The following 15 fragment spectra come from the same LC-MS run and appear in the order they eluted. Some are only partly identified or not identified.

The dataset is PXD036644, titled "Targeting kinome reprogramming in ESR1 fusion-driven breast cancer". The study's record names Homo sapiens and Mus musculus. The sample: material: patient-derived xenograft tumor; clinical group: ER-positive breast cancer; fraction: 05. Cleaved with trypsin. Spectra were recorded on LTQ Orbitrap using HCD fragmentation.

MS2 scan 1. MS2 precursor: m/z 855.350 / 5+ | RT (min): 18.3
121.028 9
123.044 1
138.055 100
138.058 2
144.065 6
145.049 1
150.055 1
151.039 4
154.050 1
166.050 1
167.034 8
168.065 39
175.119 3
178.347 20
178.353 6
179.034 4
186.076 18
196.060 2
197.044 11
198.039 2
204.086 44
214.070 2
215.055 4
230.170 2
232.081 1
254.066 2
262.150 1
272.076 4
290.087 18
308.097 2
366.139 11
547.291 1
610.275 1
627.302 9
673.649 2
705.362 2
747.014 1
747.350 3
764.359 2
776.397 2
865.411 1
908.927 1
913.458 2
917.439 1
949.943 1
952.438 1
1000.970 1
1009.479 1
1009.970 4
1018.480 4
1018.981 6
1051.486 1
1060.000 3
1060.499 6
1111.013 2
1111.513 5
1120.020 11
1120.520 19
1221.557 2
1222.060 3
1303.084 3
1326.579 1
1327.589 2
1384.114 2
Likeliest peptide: (tmt)-NGTAHGNSTHPMHSR with an N-glycan of composition HexNAc5Hex5NeuGc2 (+2439.842 Da) (unlocalised) (confidence 0.90)
Explained peaks:
  175.12 y1
  262.15 y2
  627.30 y5
  764.36 y6
  865.41 y7
  952.44 y8
  610.28 y5-NH3
  138.06 HexNAc fragment
  144.07 HexNAc fragment
  168.07 HexNAc-2H2O
  186.08 HexNAc-H2O
  204.09 HexNAc
  290.09 NeuGc-H2O
  308.10 NeuGc
  366.14 HexHexNAc
  747.01 Y2^3+
  1018.48 Y1^2+
  1120.02 Y2^2+
  230.17 cleaved tag
  747.35 Y2^3+ isotope
  1018.98 Y1^2+ isotope
  1120.52 Y2^2+ isotope

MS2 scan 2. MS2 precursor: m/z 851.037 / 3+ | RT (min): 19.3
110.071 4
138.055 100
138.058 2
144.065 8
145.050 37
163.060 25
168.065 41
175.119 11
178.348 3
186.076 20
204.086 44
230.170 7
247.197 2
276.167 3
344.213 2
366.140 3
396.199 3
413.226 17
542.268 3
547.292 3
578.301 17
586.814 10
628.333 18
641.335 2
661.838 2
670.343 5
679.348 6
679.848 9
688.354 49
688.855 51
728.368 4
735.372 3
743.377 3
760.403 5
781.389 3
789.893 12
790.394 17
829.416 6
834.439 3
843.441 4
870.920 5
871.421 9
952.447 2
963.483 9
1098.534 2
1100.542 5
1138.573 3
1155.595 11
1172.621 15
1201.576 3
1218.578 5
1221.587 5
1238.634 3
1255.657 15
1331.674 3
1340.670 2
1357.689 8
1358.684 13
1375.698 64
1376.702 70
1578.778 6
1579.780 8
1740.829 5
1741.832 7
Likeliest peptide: (tmt)-N(HexNAc2Hex6)TSVEHTR (confidence 0.90)
Modified residues: a TMT 6/10/11-plex tag on the N-terminus and an N-glycan of composition HexNAc2Hex6 on N1
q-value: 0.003
Source protein: Protein disulfide-isomerase TMX3 (TMX3, Q96JJ7)
Explained peaks:
  175.12 y1
  276.17 y2
  413.23 y3
  542.27 y4
  641.34 y5
  728.37 y6
  829.42 y7
  344.21 b1
  760.40 b5
  396.20 y3-NH3
  743.38 b5-NH3
  138.06 HexNAc fragment
  144.07 HexNAc fragment
  168.07 HexNAc-2H2O
  186.08 HexNAc-H2O
  204.09 HexNAc
  366.14 HexHexNAc
  586.81 Y0^2+
  688.35 Y1^2+
  789.89 Y2^2+
  870.92 Y3^2+
  1172.62 Y0
  1375.70 Y1
  1578.78 Y2
  1740.83 Y3
  110.07 H immonium
  230.17 cleaved tag
  688.86 Y1^2+ isotope
  790.39 Y2^2+ isotope
  871.42 Y3^2+ isotope
  1376.70 Y1 isotope
  1579.78 Y2 isotope
  1741.83 Y3 isotope

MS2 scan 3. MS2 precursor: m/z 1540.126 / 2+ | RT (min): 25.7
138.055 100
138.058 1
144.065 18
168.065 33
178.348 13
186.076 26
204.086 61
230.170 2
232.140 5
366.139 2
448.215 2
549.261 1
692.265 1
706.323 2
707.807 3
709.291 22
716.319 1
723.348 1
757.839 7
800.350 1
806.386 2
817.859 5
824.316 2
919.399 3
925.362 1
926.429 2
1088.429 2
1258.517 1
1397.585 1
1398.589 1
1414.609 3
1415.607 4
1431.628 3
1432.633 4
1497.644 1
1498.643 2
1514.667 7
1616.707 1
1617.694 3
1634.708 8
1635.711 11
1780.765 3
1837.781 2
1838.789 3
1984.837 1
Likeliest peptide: (tmt)-N(HexNAc5Hex3Fuc1)YTDC(cam)TSEGR (confidence 0.90)
Modified residues: a TMT 6/10/11-plex tag on the N-terminus, an N-glycan of composition HexNAc5Hex3Fuc1 on N1 and carbamidomethylation on C5
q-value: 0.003
Explained peaks:
  232.14 y2
  448.22 y4
  549.26 y5
  709.29 y6
  824.32 y7
  925.36 y8
  1088.43 y9
  723.35 b4
  692.27 y6-NH3
  706.32 b4-NH3
  138.06 HexNAc fragment
  144.07 HexNAc fragment
  168.07 HexNAc-2H2O
  186.08 HexNAc-H2O
  204.09 HexNAc
  366.14 HexHexNAc
  716.32 Y0^2+
  817.86 Y1^2+
  919.40 Y2^2+
  1431.63 Y0
  1634.71 Y1
  1780.77 Y1+Fuc
  1837.78 Y2
  230.17 cleaved tag
  1432.63 Y0 isotope
  1635.71 Y1 isotope
  1838.79 Y2 isotope

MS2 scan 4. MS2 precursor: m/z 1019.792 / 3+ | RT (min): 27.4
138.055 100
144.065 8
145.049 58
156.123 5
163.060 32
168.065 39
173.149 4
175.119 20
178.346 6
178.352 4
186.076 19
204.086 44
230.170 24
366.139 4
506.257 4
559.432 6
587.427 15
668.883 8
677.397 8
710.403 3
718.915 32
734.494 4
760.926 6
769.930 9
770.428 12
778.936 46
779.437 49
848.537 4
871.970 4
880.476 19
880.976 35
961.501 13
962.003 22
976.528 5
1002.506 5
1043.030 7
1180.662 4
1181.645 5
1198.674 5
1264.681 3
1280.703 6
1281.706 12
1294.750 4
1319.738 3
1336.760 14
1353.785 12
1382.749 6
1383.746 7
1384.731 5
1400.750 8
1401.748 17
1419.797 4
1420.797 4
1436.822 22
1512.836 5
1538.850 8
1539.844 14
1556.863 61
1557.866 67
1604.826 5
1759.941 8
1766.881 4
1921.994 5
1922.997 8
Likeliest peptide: (tmt)-K(tmt)FN(HexNAc2Hex8)TTER picked at isotope +1 (confidence 0.90)
Modified residues: a TMT 6/10/11-plex tag on the N-terminus, a TMT 6/10/11-plex tag on K1 and an N-glycan of composition HexNAc2Hex8 on N3
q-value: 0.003
Explained peaks:
  175.12 y1
  506.26 y4
  587.43 b1
  734.49 b2
  848.54 b3
  559.43 a1
  138.06 HexNAc fragment
  144.07 HexNAc fragment
  168.07 HexNAc-2H2O
  186.08 HexNAc-H2O
  204.09 HexNAc
  366.14 HexHexNAc
  677.40 Y0^2+
  778.94 Y1^2+
  880.48 Y2^2+
  961.50 Y3^2+
  1353.79 Y0
  1556.86 Y1
  1759.94 Y2
  1921.99 Y3
  230.17 cleaved tag
  779.44 Y1^2+ isotope
  880.98 Y2^2+ isotope
  962.00 Y3^2+ isotope
  1557.87 Y1 isotope
  1923.00 Y3 isotope

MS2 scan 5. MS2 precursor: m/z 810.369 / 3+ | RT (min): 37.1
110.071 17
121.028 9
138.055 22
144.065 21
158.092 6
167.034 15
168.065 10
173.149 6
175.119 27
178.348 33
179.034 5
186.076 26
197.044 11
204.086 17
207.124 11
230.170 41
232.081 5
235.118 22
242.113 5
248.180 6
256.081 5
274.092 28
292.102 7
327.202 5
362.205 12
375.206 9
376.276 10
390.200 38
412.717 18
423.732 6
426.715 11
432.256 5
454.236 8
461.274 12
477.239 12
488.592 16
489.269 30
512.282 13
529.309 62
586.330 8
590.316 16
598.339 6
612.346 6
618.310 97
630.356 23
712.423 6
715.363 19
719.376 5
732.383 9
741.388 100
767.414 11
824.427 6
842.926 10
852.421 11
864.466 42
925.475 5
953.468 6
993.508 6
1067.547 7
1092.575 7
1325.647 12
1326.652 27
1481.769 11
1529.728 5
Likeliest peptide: (tmt)-C(cam)VEPHTPSGLR with O-linked sugar of composition HexNAc1Hex1NeuAc2 (+947.323 Da); the site is not settled (confidence 0.90)
Explained peaks:
  175.12 y1
  432.26 y4
  529.31 y5
  630.36 y6
  767.41 y7
  864.47 y8
  993.51 y9
  1092.58 y10
  390.20 b1
  489.27 b2
  618.31 b3
  715.36 b4
  852.42 b5
  426.72 b5^2+
  953.47 b6
  477.24 b6^2+
  158.09 y1-NH3
  512.28 y5-NH3
  612.35 y6-H2O
  375.21 y7-H2O^2+
  423.73 y8-H2O^2+
  362.21 a1
  461.27 a2
  590.32 a3
  824.43 a5
  925.48 a6
  138.06 HexNAc fragment
  144.07 HexNAc fragment
  168.07 HexNAc-2H2O
  186.08 HexNAc-H2O
  204.09 HexNAc
  274.09 NeuAc-H2O
  292.10 NeuAc
  741.39 Y0^2+
  842.93 Y1^2+
  1481.77 Y0
  207.12 int(PH-CO)
  235.12 int(PH)
  242.11 int(PSG)
  110.07 H immonium
  230.17 cleaved tag

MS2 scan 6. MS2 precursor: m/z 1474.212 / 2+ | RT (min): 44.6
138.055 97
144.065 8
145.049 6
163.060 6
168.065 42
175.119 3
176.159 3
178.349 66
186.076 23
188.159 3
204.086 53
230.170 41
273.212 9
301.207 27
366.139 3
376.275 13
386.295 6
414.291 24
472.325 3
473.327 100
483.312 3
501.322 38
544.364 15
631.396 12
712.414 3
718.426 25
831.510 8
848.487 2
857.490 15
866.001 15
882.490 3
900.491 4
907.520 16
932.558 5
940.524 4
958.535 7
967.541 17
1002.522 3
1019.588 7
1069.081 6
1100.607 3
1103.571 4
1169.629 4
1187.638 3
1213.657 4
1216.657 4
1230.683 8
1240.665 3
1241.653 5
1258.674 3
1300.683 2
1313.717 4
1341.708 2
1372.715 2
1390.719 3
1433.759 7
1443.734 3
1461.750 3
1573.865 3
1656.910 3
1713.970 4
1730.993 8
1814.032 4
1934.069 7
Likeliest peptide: (tmt)-ALSPN(HexNAc2Hex5)STISSAPK(tmt) (confidence 0.90)
Modified residues: a TMT 6/10/11-plex tag on the N-terminus, an N-glycan of composition HexNAc2Hex5 on N5 and a TMT 6/10/11-plex tag on K13
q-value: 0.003
Explained peaks:
  376.28 y1
  473.33 y2
  544.36 y3
  631.40 y4
  718.43 y5
  831.51 y6
  932.56 y7
  1019.59 y8
  1230.68 y10
  301.21 b1
  414.29 b2
  501.32 b3
  712.41 b5
  900.49 b7
  1100.61 b9
  1187.64 b10
  1258.67 b11
  1213.66 y10-NH3
  1300.68 y11-NH3
  483.31 b3-H2O
  882.49 b7-H2O
  1169.63 b10-H2O
  1240.67 b11-H2O
  1241.65 b11-NH3
  273.21 a1
  386.30 a2
  138.06 HexNAc fragment
  144.07 HexNAc fragment
  168.07 HexNAc-2H2O
  186.08 HexNAc-H2O
  204.09 HexNAc
  366.14 HexHexNAc
  866.00 Y0^2+
  967.54 Y1^2+
  1069.08 Y2^2+
  1730.99 Y0
  1934.07 Y1
  230.17 cleaved tag

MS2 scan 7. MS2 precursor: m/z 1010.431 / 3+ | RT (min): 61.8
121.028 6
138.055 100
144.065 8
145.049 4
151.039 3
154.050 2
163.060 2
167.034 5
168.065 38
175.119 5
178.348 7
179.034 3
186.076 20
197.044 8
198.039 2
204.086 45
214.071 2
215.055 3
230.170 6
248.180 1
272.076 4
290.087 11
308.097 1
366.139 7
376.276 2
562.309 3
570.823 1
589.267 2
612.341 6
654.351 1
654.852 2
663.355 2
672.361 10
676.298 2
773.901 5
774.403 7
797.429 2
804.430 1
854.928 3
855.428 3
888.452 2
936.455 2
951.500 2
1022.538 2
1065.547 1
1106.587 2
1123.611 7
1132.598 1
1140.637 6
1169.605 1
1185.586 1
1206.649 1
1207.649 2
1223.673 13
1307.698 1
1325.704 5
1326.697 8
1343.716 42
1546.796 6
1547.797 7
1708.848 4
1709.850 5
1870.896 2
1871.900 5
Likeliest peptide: (tmt)-N(HexNAc3Hex6NeuGc1)GSLFAFR (confidence 0.90)
Modified residues: a TMT 6/10/11-plex tag on the N-terminus and an N-glycan of composition HexNAc3Hex6NeuGc1 on N1
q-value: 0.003
Explained peaks:
  175.12 y1
  797.43 y7
  138.06 HexNAc fragment
  144.07 HexNAc fragment
  168.07 HexNAc-2H2O
  186.08 HexNAc-H2O
  204.09 HexNAc
  290.09 NeuGc-H2O
  308.10 NeuGc
  366.14 HexHexNAc
  570.82 Y0^2+
  672.36 Y1^2+
  773.90 Y2^2+
  854.93 Y3^2+
  1140.64 Y0
  1343.72 Y1
  1546.80 Y2
  1708.85 Y3
  1870.90 Y4
  230.17 cleaved tag
  774.40 Y2^2+ isotope
  855.43 Y3^2+ isotope
  1547.80 Y2 isotope
  1709.85 Y3 isotope
  1871.90 Y4 isotope

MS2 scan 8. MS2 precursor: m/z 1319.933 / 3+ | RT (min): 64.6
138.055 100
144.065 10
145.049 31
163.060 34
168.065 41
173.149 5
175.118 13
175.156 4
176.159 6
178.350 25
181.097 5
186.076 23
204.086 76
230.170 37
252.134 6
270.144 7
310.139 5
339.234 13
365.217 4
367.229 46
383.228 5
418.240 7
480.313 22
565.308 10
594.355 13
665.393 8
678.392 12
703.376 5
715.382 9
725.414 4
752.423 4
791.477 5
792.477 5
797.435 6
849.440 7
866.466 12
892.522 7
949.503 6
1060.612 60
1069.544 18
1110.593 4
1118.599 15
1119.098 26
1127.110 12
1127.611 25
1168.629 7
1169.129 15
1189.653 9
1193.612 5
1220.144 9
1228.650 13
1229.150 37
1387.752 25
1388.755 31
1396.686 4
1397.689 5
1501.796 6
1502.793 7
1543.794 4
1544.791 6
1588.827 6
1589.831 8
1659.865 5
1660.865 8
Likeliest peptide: (tmt)-HLN(HexNAc2Hex8)ASNPTEPATIIFTAAR picked at isotope +2 (confidence 0.90)
Modified residues: a TMT 6/10/11-plex tag on the N-terminus and an N-glycan of composition HexNAc2Hex8 on N3
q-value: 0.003
Source protein: Torsin-1A-interacting protein 2 (TOR1AIP2, Q8NFQ8)
Explained peaks:
  175.12 y1
  418.24 y4
  565.31 y5
  678.39 y6
  791.48 y7
  892.52 y8
  1060.61 y10
  1189.65 y11
  1387.75 y13
  1501.80 y14
  1588.83 y15
  1659.87 y16
  367.23 b1
  480.31 b2
  594.36 b3
  665.39 b4
  752.42 b5
  866.47 b6
  1193.61 b9
  849.44 b6-NH3
  339.23 a1
  138.06 HexNAc fragment
  144.07 HexNAc fragment
  168.07 HexNAc-2H2O
  186.08 HexNAc-H2O
  204.09 HexNAc
  1127.11 Y0^2+
  1228.65 Y1^2+
  252.13 int(PAT-H2O)
  270.14 int(PAT)
  383.23 int(PATI)
  230.17 cleaved tag
  792.48 y7 isotope
  1127.61 Y0^2+ isotope
  1229.15 Y1^2+ isotope
  1388.76 y13 isotope
  1502.79 y14 isotope
  1589.83 y15 isotope
  1660.87 y16 isotope

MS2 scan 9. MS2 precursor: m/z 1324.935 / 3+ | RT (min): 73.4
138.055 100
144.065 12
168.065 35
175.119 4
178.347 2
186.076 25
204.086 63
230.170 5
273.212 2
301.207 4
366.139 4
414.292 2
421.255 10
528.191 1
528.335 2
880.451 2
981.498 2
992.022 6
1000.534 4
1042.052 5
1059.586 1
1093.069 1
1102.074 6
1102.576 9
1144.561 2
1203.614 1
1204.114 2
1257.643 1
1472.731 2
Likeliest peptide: (tmt)-ALNGSALYTGSSLDFVR carrying about 1972 Da of N-glycan of unsettled composition, taking the precursor as the M+1 isotope peak (confidence 0.90)
Explained peaks:
  175.12 y1
  421.26 y3
  880.45 y8
  981.50 y9
  1144.56 y10
  1257.64 y11
  1472.73 y14
  301.21 b1
  414.29 b2
  528.34 b3
  273.21 a1
  138.06 HexNAc fragment
  144.07 HexNAc fragment
  168.07 HexNAc-2H2O
  186.08 HexNAc-H2O
  204.09 HexNAc
  366.14 HexHexNAc
  528.19 Hex2HexNAc
  1000.53 Y0^2+
  1102.07 Y1^2+
  1203.61 Y2^2+
  230.17 cleaved tag
  1102.58 Y1^2+ isotope
  1204.11 Y2^2+ isotope

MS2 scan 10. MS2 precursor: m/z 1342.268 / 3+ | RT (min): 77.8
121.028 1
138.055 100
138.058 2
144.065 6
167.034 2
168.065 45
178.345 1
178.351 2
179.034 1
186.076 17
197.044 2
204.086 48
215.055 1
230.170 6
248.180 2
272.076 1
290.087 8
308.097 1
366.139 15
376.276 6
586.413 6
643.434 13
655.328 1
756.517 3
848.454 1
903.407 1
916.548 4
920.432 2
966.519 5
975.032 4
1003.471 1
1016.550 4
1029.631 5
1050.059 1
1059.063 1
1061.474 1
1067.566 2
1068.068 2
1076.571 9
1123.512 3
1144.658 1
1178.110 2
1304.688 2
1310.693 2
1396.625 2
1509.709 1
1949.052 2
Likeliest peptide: (tmt)-N(HexNAc4Hex4NeuGc2)STLC(cam)DLC(cam)IGPLK(tmt) picked at isotope +1 (confidence 0.90)
Modified residues: a TMT 6/10/11-plex tag on the N-terminus, an N-glycan of composition HexNAc4Hex4NeuGc2 on N1, carbamidomethylation on C5, carbamidomethylation on C8 and a TMT 6/10/11-plex tag on K13
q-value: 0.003
Explained peaks:
  376.28 y1
  586.41 y3
  643.43 y4
  756.52 y5
  916.55 y6
  1029.63 y7
  1144.66 y8
  1304.69 y9
  920.43 b6
  903.41 b6-NH3
  138.06 HexNAc fragment
  144.07 HexNAc fragment
  168.07 HexNAc-2H2O
  186.08 HexNAc-H2O
  204.09 HexNAc
  290.09 NeuGc-H2O
  308.10 NeuGc
  366.14 HexHexNAc
  975.03 Y0^2+
  1076.57 Y1^2+
  1178.11 Y2^2+
  1949.05 Y0
  230.17 cleaved tag

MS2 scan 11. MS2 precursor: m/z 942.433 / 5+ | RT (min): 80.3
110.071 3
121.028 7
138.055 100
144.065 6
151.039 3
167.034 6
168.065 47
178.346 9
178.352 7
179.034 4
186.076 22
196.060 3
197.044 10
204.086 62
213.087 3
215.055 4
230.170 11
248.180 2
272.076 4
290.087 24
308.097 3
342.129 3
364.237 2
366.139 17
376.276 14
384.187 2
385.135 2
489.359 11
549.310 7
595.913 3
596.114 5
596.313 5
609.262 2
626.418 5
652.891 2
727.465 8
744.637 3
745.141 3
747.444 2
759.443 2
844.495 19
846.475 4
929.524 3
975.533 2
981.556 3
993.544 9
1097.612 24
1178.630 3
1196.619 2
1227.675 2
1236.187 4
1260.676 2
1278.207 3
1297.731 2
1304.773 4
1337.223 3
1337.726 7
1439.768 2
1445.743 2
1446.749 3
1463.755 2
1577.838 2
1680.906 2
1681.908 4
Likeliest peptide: none found

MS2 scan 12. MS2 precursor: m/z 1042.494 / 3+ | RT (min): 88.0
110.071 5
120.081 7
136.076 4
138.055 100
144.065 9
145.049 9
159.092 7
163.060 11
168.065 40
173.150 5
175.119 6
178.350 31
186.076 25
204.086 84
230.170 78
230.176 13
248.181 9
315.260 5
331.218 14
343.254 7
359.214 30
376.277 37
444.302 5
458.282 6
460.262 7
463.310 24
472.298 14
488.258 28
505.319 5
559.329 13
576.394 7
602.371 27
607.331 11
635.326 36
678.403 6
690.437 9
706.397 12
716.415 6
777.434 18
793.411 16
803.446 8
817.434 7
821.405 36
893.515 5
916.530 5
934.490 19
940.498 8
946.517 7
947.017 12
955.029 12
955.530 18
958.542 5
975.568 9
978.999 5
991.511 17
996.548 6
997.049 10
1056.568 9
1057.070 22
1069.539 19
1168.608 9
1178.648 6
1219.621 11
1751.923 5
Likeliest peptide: (tmt)-EEFWLGLDN(HexNAc2Hex5)LSK(tmt) (confidence 0.90)
Modified residues: a TMT 6/10/11-plex tag on the N-terminus, an N-glycan of composition HexNAc2Hex5 on N9 and a TMT 6/10/11-plex tag on K12
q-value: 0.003
Source protein: Tenascin (Tnc, Q80YX1)
Explained peaks:
  376.28 y1
  463.31 y2
  576.39 y3
  690.44 y4
  975.57 y7
  359.21 b1
  488.26 b2
  635.33 b3
  821.41 b4
  934.49 b5
  991.51 b6
  1219.62 b8
  958.54 y7-NH3
  331.22 a1
  460.26 a2
  607.33 a3
  793.41 a4
  138.06 HexNAc fragment
  144.07 HexNAc fragment
  168.07 HexNAc-2H2O
  186.08 HexNAc-H2O
  204.09 HexNAc
  955.03 Y0^2+
  1056.57 Y1^2+
  120.08 F immonium
  159.09 W immonium
  230.17 cleaved tag
  955.53 Y0^2+ isotope

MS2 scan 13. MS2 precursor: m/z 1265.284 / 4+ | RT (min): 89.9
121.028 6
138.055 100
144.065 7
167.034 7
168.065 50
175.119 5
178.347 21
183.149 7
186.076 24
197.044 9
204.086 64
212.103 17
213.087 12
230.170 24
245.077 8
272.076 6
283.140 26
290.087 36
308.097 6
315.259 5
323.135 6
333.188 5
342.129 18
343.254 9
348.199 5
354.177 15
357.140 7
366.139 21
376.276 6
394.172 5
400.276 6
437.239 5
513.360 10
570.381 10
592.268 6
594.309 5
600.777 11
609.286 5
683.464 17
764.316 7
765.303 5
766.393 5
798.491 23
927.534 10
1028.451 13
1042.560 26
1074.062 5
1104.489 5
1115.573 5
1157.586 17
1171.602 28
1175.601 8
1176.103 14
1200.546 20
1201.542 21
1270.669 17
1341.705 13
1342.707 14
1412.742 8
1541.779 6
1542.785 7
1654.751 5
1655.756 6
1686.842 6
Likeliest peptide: no peptide assigned

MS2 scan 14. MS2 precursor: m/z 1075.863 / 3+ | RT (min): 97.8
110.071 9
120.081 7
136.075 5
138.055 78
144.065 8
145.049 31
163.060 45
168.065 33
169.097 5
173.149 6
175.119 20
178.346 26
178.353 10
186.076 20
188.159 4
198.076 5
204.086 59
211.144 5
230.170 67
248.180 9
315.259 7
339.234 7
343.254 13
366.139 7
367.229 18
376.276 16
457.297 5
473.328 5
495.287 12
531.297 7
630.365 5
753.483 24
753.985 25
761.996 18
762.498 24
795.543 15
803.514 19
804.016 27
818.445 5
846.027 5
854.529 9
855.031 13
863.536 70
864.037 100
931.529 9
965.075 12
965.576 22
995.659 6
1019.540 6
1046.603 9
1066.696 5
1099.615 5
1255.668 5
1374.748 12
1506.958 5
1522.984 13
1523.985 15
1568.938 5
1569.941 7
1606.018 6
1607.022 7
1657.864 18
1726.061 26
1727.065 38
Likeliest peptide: (tmt)-LN(HexNAc2Hex8)ASLPALLLIR (confidence 0.90)
Modified residues: a TMT 6/10/11-plex tag on the N-terminus and an N-glycan of composition HexNAc2Hex8 on N2
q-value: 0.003
Explained peaks:
  175.12 y1
  795.54 y7
  995.66 y9
  1066.70 y10
  343.25 b1
  457.30 b2
  315.26 a1
  138.06 HexNAc fragment
  144.07 HexNAc fragment
  168.07 HexNAc-2H2O
  186.08 HexNAc-H2O
  204.09 HexNAc
  366.14 HexHexNAc
  762.00 Y0^2+
  863.54 Y1^2+
  965.08 Y2^2+
  1522.98 Y0
  1726.06 Y1
  230.17 cleaved tag
  762.50 Y0^2+ isotope
  864.04 Y1^2+ isotope
  965.58 Y2^2+ isotope
  1523.99 Y0 isotope
  1727.07 Y1 isotope

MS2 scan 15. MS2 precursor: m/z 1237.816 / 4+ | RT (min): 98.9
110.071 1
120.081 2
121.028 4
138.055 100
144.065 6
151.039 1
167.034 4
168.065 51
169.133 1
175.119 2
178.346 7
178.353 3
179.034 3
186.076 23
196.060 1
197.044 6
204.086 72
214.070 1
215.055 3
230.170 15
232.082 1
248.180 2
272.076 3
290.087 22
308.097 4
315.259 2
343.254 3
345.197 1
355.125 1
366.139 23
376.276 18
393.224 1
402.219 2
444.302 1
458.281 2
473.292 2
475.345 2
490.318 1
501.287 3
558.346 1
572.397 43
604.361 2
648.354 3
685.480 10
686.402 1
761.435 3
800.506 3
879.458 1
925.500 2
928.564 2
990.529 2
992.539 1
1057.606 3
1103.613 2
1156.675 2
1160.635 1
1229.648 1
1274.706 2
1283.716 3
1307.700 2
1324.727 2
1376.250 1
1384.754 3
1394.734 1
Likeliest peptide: unidentified